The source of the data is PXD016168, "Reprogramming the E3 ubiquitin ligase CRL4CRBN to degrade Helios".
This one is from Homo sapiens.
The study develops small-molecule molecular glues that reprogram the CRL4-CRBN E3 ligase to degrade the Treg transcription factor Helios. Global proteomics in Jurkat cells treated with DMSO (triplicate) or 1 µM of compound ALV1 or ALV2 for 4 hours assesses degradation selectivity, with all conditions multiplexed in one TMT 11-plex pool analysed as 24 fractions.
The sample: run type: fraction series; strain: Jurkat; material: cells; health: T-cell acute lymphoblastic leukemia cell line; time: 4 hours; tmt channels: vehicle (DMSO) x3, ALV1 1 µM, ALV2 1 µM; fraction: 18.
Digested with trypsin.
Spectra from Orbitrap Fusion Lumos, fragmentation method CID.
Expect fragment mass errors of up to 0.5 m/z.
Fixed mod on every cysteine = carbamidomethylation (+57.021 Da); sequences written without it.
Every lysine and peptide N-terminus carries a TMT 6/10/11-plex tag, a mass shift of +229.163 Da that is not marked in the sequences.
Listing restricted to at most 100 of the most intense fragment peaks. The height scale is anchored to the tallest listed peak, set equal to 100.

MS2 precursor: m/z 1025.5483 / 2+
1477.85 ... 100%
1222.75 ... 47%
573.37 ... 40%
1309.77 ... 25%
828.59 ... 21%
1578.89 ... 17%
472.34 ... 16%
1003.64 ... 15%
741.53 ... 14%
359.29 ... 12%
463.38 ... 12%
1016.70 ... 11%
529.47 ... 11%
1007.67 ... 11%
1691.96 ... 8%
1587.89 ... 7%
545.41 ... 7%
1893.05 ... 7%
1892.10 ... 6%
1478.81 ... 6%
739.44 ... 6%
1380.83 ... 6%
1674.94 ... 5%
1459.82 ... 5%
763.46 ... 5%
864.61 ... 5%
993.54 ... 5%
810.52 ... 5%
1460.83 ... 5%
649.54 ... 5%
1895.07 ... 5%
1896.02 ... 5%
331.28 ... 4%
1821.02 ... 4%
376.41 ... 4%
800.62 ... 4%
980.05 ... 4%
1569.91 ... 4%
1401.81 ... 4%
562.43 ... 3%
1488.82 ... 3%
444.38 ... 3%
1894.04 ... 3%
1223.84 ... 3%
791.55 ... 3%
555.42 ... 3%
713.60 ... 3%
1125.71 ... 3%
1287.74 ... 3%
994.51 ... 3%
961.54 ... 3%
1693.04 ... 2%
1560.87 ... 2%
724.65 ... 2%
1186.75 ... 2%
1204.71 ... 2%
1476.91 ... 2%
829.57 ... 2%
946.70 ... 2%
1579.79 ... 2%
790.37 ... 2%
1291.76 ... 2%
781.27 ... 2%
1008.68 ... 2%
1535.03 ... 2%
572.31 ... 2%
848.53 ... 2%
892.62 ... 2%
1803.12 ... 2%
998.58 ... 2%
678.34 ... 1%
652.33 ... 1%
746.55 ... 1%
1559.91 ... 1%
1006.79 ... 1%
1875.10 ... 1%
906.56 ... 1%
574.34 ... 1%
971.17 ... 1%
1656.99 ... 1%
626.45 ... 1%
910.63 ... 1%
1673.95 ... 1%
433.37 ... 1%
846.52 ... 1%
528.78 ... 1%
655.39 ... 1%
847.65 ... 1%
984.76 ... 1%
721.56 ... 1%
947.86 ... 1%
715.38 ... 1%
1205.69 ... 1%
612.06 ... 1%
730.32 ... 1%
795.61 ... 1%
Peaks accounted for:
m/z 376.41: y1 +K
m/z 463.38: y2 +S
m/z 562.43: y3 +V
m/z 649.54: y4 +S
m/z 763.46: y5 +N
m/z 864.61: y6 +T
m/z 1125.71: y8 +TC
m/z 1222.75: y9 +P
m/z 1309.77: y10 +S
m/z 1380.83: y11 +A
m/z 1477.85: y12 +P
m/z 739.44: y12++
m/z 1578.89: y13 +T
m/z 1691.96: y14 +L
m/z 359.29: b1 +E
m/z 472.34: b2 +L
m/z 573.37: b3 +T
m/z 741.53: b5 +PA
m/z 828.59: b6 +S
m/z 1186.75: b9 +PTC
m/z 1287.74: b10 +T
m/z 1401.81: b11 +N
m/z 1488.82: b12 +S
m/z 1587.89: b13 +V
m/z 1007.67: y7-NH3
m/z 1204.71: y9-H2O
m/z 1459.82: y12-H2O
m/z 1560.87: y13-H2O
m/z 555.42: b3-H2O
m/z 810.52: b6-H2O
m/z 1569.91: b13-H2O
m/z 331.28: a1
m/z 444.38: a2
m/z 713.60: a5
m/z 800.62: a6
m/z 1016.70: prec-H2O++
m/z 574.34: b3 isotope
m/z 829.57: b6 isotope
m/z 1223.84: y9 isotope
m/z 1478.81: y12 isotope
m/z 1579.79: y13 isotope
m/z 1693.04: y14 isotope
Likeliest peptide: ELTPASPTCTNSVSK - 99%
Modifications: only the fixed ones | Calculated monoisotopic mass: 2049.0818 Da | Error: +0.1 ppm | Intensity explained: 76% | Bond coverage: 13 of 14 | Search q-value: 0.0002 | Source protein: DNA excision repair protein ERCC-5 (ERCC5, P28715) | Position in protein: 521-535 | Residues whose order the peaks leave open: T8-C9